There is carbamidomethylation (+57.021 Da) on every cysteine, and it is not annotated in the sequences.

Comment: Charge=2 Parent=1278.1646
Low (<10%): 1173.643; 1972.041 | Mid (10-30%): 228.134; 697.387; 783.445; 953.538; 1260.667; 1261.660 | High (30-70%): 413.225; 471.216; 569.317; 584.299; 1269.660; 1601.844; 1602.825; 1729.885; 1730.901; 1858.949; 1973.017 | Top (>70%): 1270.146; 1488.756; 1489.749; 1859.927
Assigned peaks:
  413.225 y3
  569.317 y5
  783.445 y7
  953.538 y9
  1173.643 y11
  1260.667 y12
  1488.756 y14
  1601.844 y15
  1729.885 y16
  1858.949 y17
  1972.041 y18
  228.134 b2
  471.216 b4
  584.299 b5
  697.387 b6
  1269.660 parent-NH3²⁺
  1489.749 y14+i
  1730.901 y16+i
Assignment: NLDQLIEQINNSGYGLTLGVHTR, 80% or NLDQLIQQINDSGYGLTLGVHTR, 10%
Measured neutral mass: 2554.315 Da

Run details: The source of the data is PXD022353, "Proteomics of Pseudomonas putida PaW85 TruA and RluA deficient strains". The specimen is from Pseudomonas putida KT2440. Sample details: strain: PaW85 (KT2440 isogenic); material: whole cells; genotype: wild type; medium: M9 glucose + casamino acids; time: mid-log phase. The digest was prepared with trypsin. The instrument was LTQ Orbitrap XL.